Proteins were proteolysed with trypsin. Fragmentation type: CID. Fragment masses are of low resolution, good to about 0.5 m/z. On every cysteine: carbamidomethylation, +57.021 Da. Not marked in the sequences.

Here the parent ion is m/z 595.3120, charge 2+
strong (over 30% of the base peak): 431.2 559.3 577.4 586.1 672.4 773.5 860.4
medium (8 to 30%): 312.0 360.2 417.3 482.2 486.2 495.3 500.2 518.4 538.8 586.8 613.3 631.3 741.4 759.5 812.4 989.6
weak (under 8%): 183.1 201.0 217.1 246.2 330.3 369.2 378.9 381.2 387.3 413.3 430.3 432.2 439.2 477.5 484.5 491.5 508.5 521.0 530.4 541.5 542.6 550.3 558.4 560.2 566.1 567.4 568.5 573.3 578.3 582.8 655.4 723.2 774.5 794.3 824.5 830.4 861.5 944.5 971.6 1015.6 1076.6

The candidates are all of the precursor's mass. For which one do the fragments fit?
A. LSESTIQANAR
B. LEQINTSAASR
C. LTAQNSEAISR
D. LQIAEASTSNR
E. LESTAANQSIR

Answer: A
Series b and y, matched ions: 22 for A, 6 for B, 3 for C, 4 for D and 9 for E.

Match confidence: 0.99
Matched peaks:
| m/z | ion |
|---|---|
| 246.2 | y2+ +AR |
| 360.2 | y3+ +N |
| 431.2 | y4+ +A |
| 559.3 | y5+ +Q |
| 672.4 | y6+ +I |
| 773.5 | y7+ +T |
| 387.3 | y7++ |
| 860.4 | y8+ +S |
| 989.6 | y9+ +E |
| 495.3 | y9++ |
| 1076.6 | y10+ +S |
| 538.8 | y10++ |
| 201.0 | b2+ +LS |
| 330.3 | b3+ +E |
| 417.3 | b4+ +S |
| 518.4 | b5+ +T |
| 631.3 | b6+ +I |
| 759.5 | b7+ +Q |
| 830.4 | b8+ +A |
| 944.5 | b9+ +N |
| 1015.6 | b10+ +A |
| 413.3 | y4-H2O+ |
| 655.4 | y6-NH3+ |
| 971.6 | y9-H2O+ |
| 183.1 | b2-H2O+ |
| 500.2 | b5-H2O+ |
| 613.3 | b6-H2O+ |
| 741.4 | b7-H2O+ |
| 812.4 | b8-H2O+ |
| 586.1 | precursor-H2O++ |
| 432.2 | y4+ isotope |
| 560.2 | y5+ isotope |
| 774.5 | y7+ isotope |
| 861.5 | y8+ isotope |